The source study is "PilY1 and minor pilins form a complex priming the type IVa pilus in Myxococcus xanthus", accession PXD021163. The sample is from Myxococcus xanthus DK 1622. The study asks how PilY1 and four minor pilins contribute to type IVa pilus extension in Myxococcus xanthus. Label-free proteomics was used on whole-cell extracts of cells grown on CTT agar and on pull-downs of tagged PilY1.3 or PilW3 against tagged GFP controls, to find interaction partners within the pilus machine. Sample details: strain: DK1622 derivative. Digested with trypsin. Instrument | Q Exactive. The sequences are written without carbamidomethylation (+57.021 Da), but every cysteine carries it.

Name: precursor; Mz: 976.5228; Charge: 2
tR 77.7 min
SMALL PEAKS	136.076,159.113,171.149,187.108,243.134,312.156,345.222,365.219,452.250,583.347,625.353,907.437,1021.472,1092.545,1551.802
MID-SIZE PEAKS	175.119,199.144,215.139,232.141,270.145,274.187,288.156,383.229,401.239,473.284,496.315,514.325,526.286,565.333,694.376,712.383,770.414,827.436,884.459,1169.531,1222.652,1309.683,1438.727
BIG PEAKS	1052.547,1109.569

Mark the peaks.
y1 +R = 175.12; y2 +G = 232.14; y3 +L = 345.22; y5 +GA = 473.28; y8 +PAE = 770.41; y9 +G = 827.44; y10 +G = 884.46; y12 +PA = 1052.55; y13 +G = 1109.57; y14 +L = 1222.65; y15 +S = 1309.68; y16 +E = 1438.73; y17 +I = 1551.80; b2 +SV = 187.11; b3 +T = 288.16; b4 +L = 401.24; b5 +I = 514.33; y13-NH3 = 1092.55; b3-H2O = 270.15; b4-H2O = 383.23; b5-H2O = 496.32; b6-H2O = 625.35; b7-H2O = 712.38; a2 = 159.11; internal-TL = 215.14; internal-IE = 243.13

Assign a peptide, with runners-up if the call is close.
SVTLIESLGPAGGPAEGALGR (confidence 99%)

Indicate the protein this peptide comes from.
Hydrolase, alpha/beta fold family (MXAN_5974, Q1CZR4), residues 122 to 142.